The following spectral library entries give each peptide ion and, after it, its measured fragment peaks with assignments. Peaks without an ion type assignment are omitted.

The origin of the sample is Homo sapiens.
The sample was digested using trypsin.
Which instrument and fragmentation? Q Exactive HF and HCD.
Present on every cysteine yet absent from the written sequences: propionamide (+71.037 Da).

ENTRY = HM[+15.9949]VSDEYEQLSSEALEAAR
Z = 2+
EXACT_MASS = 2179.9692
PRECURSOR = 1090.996
  175.119=10 y1
  221.103=19 b2-CH4SO
  246.157=4 y2
  285.102=32 b2
  317.194=11 y3
  320.173=8 b3-CH4SO
  366.161=4 b3-H2O
  384.170=10 b3
  407.203=3 b4-CH4SO
  446.237=7 y4
  522.231=6 b5-CH4SO
  559.318=5 y5
  586.230=8 b5
  630.360=11 y6
  651.278=4 b6-CH4SO
  715.274=8 b6
  759.399=5 y7
  814.339=5 b7-CH4SO
  846.428=9 y8
  878.334=6 b7
  933.466=30 y9
  943.379=6 b8-CH4SO
  1007.391=5 b8
  1046.554=17 y10
  1058.994=100 prec-CH4SO²⁺
  1071.446=5 b9-CH4SO
  1081.991=12 prec-H2O²⁺
  1135.440=5 b9
  1174.606=21 y11
  1184.519=6 b10-CH4SO
  1248.532=5 b10
  1303.655=19 y12
  1466.719=20 y13
  1595.766=16 y14
  1710.792=11 y15
  1779.830=3 y16-H2O
  1797.824=29 y16
  1864.807=3 b16
  1896.905=36 y17
Confidence: 0.95